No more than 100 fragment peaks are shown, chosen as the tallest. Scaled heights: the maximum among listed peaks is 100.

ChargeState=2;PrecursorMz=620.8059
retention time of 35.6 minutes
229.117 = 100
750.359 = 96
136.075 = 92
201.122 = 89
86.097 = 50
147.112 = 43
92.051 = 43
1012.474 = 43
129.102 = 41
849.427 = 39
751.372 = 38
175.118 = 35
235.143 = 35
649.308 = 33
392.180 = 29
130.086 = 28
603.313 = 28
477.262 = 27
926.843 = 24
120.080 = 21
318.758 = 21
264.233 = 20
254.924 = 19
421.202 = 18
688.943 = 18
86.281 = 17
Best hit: VEYVTGDTQTK - 0.99
Calculated mass: 1239.5983 Da | Mass error: -0.8 ppm | Backbone bonds with an ion: 5 of 10 | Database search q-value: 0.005 | Neutral mass: 1239.597 Da | Order not shown by the fragments: V1-E2, T5-D7, T8-T10
Peak assignments:
129.102 → y1-H2O
130.086 → y1-NH3
136.075 → immonium Y
147.112 → y1
201.122 → a2
229.117 → b2
392.180 → b3
477.262 → y4
750.359 → y7
849.427 → y8

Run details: The sample: organism: bacterioplankton community (unclassified bacteria); material: seawater, 0.2-3 µm filter fraction (free-living bacteria); setting: coastal North Sea, 1 m depth, spring phytoplankton bloom; time: sampling day 7; time of day: 9 pm (late); fraction: gel slice 19. The digest was prepared with trypsin. Fragmentation by HCD; spectra measured on Q Exactive.